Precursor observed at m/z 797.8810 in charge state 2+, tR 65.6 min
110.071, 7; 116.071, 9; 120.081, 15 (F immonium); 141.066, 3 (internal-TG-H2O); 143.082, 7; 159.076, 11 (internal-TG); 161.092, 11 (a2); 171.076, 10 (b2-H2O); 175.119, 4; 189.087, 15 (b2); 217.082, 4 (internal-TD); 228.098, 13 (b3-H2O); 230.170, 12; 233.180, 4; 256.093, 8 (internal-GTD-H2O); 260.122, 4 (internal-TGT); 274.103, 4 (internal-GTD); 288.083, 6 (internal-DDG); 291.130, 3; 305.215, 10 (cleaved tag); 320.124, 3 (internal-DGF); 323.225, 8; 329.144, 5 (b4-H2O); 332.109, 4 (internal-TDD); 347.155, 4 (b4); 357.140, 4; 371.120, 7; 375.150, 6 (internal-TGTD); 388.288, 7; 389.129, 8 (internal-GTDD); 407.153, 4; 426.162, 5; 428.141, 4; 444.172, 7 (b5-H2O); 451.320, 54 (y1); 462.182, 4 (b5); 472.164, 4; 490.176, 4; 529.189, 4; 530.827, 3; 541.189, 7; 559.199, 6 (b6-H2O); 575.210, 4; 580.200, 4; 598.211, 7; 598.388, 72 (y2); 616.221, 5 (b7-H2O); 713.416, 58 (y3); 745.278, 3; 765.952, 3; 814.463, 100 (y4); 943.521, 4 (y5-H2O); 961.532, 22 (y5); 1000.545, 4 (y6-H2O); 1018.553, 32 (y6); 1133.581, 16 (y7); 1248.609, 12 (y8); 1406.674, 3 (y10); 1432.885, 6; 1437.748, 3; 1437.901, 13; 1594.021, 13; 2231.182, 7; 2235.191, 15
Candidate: STGTDDGFTDFK[+304.2071]
Certainty: almost certain, 99%
Other candidates: nothing close
Elemental formula: C63[13C]7H104N14[15N]2O26
Precursor mass error: -0.5 ppm
Bond coverage: 9 of 11
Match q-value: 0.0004
From protein: Synergin gamma (Synrg, Q9JKC9)
Location: 659-670
Taxon: Rattus norvegicus
Observed mass: 1593.747 Da
Stretches of unproven order: S1-T2, G3-T4

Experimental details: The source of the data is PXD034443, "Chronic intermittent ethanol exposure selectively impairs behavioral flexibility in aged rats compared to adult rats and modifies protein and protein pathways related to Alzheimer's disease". Taxon: Rattus norvegicus. The sample: material: hippocampus; time: young adult (8 weeks old at start); tmt mix: ethanol gavage and water gavage rats; fraction: 8. Peptides were produced with trypsin as the protease. Acquisition instrument: Q Exactive HF.